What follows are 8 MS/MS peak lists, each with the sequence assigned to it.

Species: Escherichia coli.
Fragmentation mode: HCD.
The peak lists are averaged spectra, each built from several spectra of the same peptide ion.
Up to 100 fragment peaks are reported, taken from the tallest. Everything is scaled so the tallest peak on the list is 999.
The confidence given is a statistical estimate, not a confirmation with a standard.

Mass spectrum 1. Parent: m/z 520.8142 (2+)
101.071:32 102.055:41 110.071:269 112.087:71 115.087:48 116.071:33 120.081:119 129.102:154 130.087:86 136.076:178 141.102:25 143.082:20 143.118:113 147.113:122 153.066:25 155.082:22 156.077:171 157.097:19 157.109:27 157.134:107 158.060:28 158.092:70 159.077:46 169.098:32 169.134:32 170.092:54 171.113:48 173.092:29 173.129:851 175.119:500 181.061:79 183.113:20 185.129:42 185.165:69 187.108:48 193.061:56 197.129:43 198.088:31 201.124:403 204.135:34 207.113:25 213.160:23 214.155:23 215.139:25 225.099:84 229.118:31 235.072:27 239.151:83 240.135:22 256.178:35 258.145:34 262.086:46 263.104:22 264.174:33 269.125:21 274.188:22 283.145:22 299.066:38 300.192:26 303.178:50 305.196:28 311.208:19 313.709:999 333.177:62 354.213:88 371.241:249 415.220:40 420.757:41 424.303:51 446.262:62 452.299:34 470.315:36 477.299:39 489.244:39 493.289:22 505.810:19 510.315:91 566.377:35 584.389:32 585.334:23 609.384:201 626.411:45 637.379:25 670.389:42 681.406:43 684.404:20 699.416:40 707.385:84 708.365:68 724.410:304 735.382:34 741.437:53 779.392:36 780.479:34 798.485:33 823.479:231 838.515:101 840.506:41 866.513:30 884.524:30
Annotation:
mz,ion
175.119,y1+
274.188,y2+
371.241,y3+
264.174,y4++
626.411,y5+
313.709,y5++
741.437,y6+
840.506,y7+
420.757,y7++
477.299,y8++
201.124,b2+
300.192,b3+
415.220,b4+
670.389,b6+
866.513,b8+
157.109,y1-H2O+
158.092,y1-NH3+
256.178,y2-H2O+
354.213,y3-NH3+
510.315,y4-NH3+
609.384,y5-NH3+
305.196,y5-NH3++
724.410,y6-NH3+
823.479,y7-NH3+
183.113,b2-H2O+
173.129,a2+
838.515,a8+
169.134,internal-PV-CO
185.165,internal-LV-CO
197.129,internal-PV
213.160,internal-LV
452.299,internal-VRPV
112.087,immonium R-NH3
Suggested sequence: SLVDVRPVR
Estimated probability: 0.99
Also possible: nothing close

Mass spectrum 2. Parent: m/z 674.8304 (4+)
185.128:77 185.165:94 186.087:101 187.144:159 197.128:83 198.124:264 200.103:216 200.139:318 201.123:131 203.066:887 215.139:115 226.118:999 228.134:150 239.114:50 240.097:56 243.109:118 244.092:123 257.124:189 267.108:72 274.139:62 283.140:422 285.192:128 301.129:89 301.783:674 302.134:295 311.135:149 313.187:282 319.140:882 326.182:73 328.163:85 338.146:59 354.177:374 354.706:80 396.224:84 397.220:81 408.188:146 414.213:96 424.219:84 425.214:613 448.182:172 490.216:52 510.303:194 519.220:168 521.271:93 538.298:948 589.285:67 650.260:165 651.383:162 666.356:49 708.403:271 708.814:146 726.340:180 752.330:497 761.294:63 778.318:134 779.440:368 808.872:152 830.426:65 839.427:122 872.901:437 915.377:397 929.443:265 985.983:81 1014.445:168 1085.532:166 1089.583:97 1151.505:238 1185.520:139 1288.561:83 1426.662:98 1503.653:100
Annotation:
mz,ion
319.140,y2+
448.182,y3+
519.220,y4+
650.260,y5+
778.318,y6+
915.377,y7+
1014.445,y8+
1151.505,y9+
1288.561,y10+
708.814,y12++
1503.653,y13+
752.330,y13++
808.872,y14++
872.901,y16++
929.443,y17++
985.983,y18++
1085.532,y21++
203.066,b2+
302.134,b3+
726.340,b8+
839.427,b9+
301.129,y2-H2O+
761.294,y6-NH3+
274.139,a3+
200.103,internal-GAA
257.124,internal-QGA
283.140,internal-PQG
313.187,internal-GAAI
328.163,internal-QGAA
338.146,internal-AEH
354.177,internal-PQGA
425.214,internal-PQGAA
538.298,internal-PQGAAI
Suggested sequence: SDVPQGAAILGAISGAHHVHQMAEHY
Estimated probability: 0.99
Also possible: nothing close

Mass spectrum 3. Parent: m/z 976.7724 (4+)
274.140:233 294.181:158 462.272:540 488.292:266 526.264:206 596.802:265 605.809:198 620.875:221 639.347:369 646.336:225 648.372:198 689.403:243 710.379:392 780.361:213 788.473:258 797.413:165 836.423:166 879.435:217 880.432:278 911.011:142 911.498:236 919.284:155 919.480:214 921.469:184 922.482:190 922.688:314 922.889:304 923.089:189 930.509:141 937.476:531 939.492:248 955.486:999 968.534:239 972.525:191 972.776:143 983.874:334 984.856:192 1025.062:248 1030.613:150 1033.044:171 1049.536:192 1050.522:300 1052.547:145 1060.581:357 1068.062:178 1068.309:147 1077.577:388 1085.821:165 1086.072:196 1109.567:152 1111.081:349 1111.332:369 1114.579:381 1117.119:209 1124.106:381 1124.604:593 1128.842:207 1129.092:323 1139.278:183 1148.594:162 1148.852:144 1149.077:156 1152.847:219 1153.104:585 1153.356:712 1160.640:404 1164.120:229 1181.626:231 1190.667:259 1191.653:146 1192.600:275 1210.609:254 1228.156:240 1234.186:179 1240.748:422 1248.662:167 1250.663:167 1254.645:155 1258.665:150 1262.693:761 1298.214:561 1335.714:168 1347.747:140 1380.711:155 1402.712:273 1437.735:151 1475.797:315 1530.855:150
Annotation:
mz,ion
294.181,y2+
462.272,y4+
689.403,y6+
788.473,y7+
1030.613,y9+
1240.748,y11+
620.875,y11++
911.011,y16++
968.534,y17++
1025.062,y18++
1060.581,y19++
1117.119,y20++
1160.640,y21++
1234.186,y22++
1262.693,y23++
1298.214,y24++
1347.747,y25++
983.874,y28+++
526.264,b5+
639.347,b6+
710.379,b7+
797.413,b8+
955.486,b10+
1052.547,b11+
1109.567,b12+
1210.609,b13+
605.809,b13++
1380.711,b15+
1437.735,b16+
836.423,b18++
937.476,b10-H2O+
1192.600,b13-H2O+
596.802,b13-H2O++
646.336,b14-H2O++
919.480,b20-H2O++
1258.665,b26-NH3++
972.525,precursor-NH3++++
911.498,y16++ M+1
972.776,precursor-NH3++++ M+1
Suggested sequence: SLTSHLASGTPGTVAGFSLALDKYGTMPLNKVVQPAFK
Estimated probability: 0.99
Also possible: nothing close

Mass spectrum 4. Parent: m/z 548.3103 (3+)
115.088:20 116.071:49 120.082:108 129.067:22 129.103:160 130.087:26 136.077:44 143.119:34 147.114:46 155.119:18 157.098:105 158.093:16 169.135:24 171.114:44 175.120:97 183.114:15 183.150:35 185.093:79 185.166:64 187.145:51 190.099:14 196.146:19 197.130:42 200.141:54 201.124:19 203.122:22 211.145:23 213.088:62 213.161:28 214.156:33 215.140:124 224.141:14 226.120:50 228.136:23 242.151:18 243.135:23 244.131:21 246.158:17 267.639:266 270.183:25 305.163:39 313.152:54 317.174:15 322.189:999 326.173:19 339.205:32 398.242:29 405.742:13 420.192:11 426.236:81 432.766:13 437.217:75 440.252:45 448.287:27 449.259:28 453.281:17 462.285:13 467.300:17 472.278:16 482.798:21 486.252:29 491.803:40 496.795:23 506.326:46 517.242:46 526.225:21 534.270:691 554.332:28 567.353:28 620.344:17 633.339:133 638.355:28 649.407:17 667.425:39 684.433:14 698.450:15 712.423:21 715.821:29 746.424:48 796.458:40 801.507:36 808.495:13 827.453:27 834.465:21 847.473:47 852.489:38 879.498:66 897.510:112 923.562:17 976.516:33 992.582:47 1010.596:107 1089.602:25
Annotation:
mz,ion
175.120,y1+
322.189,y2+
437.217,y3+
534.270,y4+
267.639,y4++
633.339,y5+
317.174,y5++
746.424,y6+
847.473,y7+
976.516,y8+
1089.602,y9+
185.093,b2+
313.152,b3+
426.236,b4+
554.332,b5+
796.458,b7+
897.510,b8+
449.259,b8++
1010.596,b9+
158.093,y1-NH3+
305.163,y2-NH3+
420.192,y3-NH3+
517.242,y4-NH3+
649.407,b6-H2O+
879.498,b8-H2O+
440.252,b8-H2O++
992.582,b9-H2O+
496.795,b9-H2O++
157.098,a2+
398.242,a4+
169.135,internal-VP-CO
185.166,internal-LV-CO
187.145,internal-TL-CO
197.130,internal-VP
213.088,internal-PD
213.161,internal-LV
214.156,internal-QI-CO
215.140,internal-TL
226.120,internal-PQ
242.151,internal-QI
243.135,internal-IE
339.205,internal-PQI
467.300,internal-PQIK
472.278,internal-KIET
120.082,immonium F
Suggested sequence: SPQIKIETLVPDFR
Estimated probability: 0.99
Also possible: nothing close

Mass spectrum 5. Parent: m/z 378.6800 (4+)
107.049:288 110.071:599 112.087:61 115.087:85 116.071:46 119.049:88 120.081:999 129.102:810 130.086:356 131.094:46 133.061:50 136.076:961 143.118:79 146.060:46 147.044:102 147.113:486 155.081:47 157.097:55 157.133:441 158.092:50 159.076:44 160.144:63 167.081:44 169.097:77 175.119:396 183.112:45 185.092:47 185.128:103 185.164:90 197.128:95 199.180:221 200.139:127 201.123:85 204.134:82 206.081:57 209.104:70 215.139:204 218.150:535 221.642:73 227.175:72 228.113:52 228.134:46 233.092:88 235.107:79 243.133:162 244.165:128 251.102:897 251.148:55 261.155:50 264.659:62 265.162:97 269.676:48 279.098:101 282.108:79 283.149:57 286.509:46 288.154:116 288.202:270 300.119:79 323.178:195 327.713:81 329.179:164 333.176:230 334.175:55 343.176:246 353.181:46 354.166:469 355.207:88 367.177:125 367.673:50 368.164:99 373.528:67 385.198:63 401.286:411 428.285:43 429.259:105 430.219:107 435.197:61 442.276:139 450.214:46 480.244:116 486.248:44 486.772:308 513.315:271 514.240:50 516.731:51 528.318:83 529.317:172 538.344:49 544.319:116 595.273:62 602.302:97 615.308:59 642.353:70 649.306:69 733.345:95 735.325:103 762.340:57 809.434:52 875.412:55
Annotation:
mz,ion
147.113,y1+
218.150,y2+
333.176,y3+
480.244,y4+
595.273,y5+
602.302,b5+
733.345,b6+
367.177,b6++
516.731,b9++
129.102,y1-H2O+
130.086,y1-NH3+
200.139,y2-H2O+
201.123,y2-NH3+
450.214,b8-H2O++
282.108,internal-PSD-H2O
300.119,internal-PSD
112.087,immonium R-NH3
120.081,immonium F
334.175,y3+ M+1
367.673,b6++ M+1
Suggested sequence: RMKGEMPSDFDAK
Estimated probability: 0.99
Also possible: nothing close

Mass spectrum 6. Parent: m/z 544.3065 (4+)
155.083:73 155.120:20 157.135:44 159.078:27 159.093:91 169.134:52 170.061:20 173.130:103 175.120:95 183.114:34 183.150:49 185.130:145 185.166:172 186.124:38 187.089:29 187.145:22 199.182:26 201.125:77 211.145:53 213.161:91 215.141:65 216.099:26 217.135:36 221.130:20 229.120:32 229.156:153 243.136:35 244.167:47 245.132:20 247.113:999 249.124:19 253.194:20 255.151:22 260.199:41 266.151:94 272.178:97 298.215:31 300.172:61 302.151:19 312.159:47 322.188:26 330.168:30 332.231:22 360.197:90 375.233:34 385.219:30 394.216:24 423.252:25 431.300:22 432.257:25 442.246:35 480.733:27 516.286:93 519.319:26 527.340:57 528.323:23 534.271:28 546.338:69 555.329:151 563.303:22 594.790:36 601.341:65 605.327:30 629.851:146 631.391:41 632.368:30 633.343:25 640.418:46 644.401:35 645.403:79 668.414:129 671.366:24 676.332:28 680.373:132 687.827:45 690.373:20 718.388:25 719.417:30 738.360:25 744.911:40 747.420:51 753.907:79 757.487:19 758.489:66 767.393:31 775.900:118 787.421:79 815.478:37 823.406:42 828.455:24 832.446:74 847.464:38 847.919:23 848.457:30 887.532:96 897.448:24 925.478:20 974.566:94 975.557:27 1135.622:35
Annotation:
mz,ion
175.120,y1+
423.252,y7++
516.286,y9++
601.341,y11++
629.851,y12++
680.373,y13++
753.907,y14++
385.219,b3+
442.246,b4+
555.329,b5+
668.414,b6+
815.478,b7+
671.366,y13-H2O++
744.911,y14-H2O++
527.340,a5+
640.418,a6+
216.099,internal-TGG
Suggested sequence: RLDGIIFTGGIGENSSLIRR
Estimated probability: 0.99
Also possible: nothing close

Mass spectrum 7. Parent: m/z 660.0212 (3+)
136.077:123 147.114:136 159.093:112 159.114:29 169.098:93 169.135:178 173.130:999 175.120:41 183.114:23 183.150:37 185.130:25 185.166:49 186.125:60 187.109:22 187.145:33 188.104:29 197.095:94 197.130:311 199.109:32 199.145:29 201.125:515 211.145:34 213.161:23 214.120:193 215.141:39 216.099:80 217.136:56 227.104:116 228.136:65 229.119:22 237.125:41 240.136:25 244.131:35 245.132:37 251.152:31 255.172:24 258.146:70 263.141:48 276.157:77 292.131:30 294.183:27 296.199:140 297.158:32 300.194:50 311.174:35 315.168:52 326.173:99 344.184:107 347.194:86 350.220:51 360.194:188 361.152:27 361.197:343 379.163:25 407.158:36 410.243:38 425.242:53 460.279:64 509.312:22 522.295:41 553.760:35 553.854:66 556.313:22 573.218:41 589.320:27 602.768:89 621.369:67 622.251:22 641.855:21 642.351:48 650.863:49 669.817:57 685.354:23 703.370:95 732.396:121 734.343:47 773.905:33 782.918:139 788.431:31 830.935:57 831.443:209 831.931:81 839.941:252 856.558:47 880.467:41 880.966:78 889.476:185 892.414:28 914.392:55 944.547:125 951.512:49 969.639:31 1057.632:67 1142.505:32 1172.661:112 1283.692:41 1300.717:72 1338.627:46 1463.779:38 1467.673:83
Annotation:
mz,ion
147.114,y1+
276.157,y2+
347.194,y3+
460.279,y4+
589.320,y5+
703.370,y6+
944.547,y8+
1057.632,y9+
1172.661,y10+
1300.717,y11+
650.863,y11++
1463.779,y12+
732.396,y12++
782.918,y13++
839.941,y14++
889.476,y15++
201.125,b2+
300.194,b3+
258.146,y2-H2O+
685.354,y6-H2O+
1283.692,y11-NH3+
641.855,y11-H2O++
642.351,y11-NH3++
830.935,y14-H2O++
880.467,y15-H2O++
880.966,y15-NH3++
183.114,b2-H2O+
173.130,a2+
185.130,internal-LA
185.166,internal-LV-CO
186.125,internal-VN-CO
188.104,internal-NT-CO
213.161,internal-LV
214.120,internal-VN
216.099,internal-NT
229.119,internal-DI
292.131,internal-YQ
297.158,internal-VNT-H2O
315.168,internal-VNT
361.152,internal-NTY-H2O
379.163,internal-NTY
407.158,internal-YQD
136.077,immonium Y
Suggested sequence: SLVNTYQDILKNELAEK
Estimated probability: 0.99
Also possible: nothing close

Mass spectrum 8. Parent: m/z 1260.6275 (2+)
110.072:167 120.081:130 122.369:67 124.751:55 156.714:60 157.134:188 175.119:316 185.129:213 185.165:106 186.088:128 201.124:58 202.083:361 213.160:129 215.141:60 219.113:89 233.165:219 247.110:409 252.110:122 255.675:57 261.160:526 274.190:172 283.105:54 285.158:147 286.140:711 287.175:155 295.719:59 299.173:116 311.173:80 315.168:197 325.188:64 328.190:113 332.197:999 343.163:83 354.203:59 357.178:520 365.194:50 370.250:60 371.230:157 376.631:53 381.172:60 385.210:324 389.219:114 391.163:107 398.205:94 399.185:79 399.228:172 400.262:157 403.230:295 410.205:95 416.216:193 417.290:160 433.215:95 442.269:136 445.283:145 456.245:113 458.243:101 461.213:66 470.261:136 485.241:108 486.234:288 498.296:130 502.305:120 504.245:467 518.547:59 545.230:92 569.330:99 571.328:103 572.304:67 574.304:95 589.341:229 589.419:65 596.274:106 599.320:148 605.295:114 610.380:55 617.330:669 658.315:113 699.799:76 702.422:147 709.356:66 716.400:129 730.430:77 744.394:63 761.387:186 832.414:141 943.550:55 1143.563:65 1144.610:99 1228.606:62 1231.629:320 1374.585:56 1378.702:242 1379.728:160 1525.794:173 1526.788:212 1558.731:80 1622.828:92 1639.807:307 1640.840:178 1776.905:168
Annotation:
mz,ion
175.119,y1+
274.190,y2+
403.230,y3+
605.295,y5+
761.387,y7+
832.414,y8+
1144.610,y11+
1231.629,y12+
1378.702,y13+
1525.794,y14+
1639.807,y15+
1776.905,y16+
202.083,b2+
315.168,b3+
416.216,b4+
744.394,b7+
385.210,y3-H2O+
1622.828,y15-NH3+
398.205,b4-H2O+
399.185,b4-NH3+
485.241,b5-H2O+
486.234,b5-NH3+
1558.731,b14-NH3+
287.175,a3+
716.400,a7+
365.194,internal-LHN
110.072,immonium H
120.081,immonium F
1379.728,y13+ M+1
1526.788,y14+ M+1
Suggested sequence: SNLTSQLHNFFSAQLAGVSDEVR
Estimated probability: 0.99
Also possible: nothing close